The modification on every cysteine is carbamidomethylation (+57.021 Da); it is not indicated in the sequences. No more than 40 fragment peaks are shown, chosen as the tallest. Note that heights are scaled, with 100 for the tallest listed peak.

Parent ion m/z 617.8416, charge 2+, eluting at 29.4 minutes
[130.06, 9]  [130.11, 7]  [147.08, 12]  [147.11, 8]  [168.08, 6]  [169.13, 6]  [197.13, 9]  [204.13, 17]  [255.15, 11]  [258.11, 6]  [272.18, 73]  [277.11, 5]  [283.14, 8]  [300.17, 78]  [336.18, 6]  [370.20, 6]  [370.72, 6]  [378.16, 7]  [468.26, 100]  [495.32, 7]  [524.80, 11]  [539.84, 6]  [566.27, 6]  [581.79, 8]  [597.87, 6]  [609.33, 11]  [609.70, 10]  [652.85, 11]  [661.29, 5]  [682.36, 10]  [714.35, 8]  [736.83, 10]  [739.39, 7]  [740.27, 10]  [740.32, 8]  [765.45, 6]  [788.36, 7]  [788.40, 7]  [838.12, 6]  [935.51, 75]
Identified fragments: [(147.11, "y1"), (169.13, "int PV-CO"), (197.13, "int PV"), (204.13, "y2"), (272.18, "a2"), (300.17, "b2"), (370.20, "y7++"), (468.26, "y9++"), (524.80, "y10++"), (609.33, "parent-NH3++"), (682.36, "y6"), (739.39, "y7"), (935.51, "y9")]
Best match: WLPVGPHIMGK (almost certain)
Modifications: none
Chemical formula: C59H91N15O12S
Calculated mass: 1233.6692 Da
Precursor error: -0.5 ppm
Explained intensity: 67%
Bond coverage: 6 of 10
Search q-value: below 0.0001
Protein match: Thiol S-methyltransferase TMT1B (TMT1B, Q6UX53)
Residues: 231-241
Organism: Homo sapiens
Measured neutral mass: 1233.669 Da
Order not shown by the fragments: P3-V4, P6-M9

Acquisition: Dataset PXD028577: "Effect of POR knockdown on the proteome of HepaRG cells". The sample material stems from Homo sapiens. The sample was digested using trypsin. Instrument: 6550 iFunnel Q-TOF LC/MS.